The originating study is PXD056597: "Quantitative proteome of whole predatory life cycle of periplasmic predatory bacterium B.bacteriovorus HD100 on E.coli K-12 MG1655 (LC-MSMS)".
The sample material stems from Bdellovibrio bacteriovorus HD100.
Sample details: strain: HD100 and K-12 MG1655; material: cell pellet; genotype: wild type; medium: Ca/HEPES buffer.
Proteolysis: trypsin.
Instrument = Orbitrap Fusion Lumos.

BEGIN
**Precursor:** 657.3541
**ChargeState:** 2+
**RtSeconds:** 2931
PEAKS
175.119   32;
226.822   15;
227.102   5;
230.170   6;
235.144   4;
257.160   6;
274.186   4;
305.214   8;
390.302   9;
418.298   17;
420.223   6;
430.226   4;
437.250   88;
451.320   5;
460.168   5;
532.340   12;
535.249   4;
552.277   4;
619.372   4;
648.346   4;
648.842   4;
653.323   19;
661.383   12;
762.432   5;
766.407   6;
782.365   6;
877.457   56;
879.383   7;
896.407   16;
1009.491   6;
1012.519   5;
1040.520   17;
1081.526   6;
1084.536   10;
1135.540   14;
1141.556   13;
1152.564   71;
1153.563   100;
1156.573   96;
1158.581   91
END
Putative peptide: [TMTpro]-INETDYVR
Conf.: 99%
Modified residues: a TMTpro tag on the N-terminus
Formula: C51[13C]7H93N13[15N]2O19
Calculated monoisotopic mass: 1312.6948 Da
Precursor error: -0.9 ppm
Bond coverage: 7 of 7
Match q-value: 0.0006
Residues the ladder does not order: none
Peak identities: y1 at 175.119 | y2-NH3 at 257.160 | y2 at 274.186 | whole tag at 305.214 | a1 at 390.302 | b1 at 418.298 | y3-NH3 at 420.223 | y3 at 437.250 | int NETD at 460.168 | b2 at 532.340 | y4-NH3 at 535.249 | y4 at 552.277 | precursor-H2O²⁺ at 648.346 | precursor-NH3²⁺ at 648.842 | y5 at 653.323 | b3 at 661.383 | b4 at 762.432 | y6 at 782.365 | b5 at 877.457 | y7-NH3 at 879.383 | y7 at 896.407 | a6 at 1012.519 | b6 at 1040.520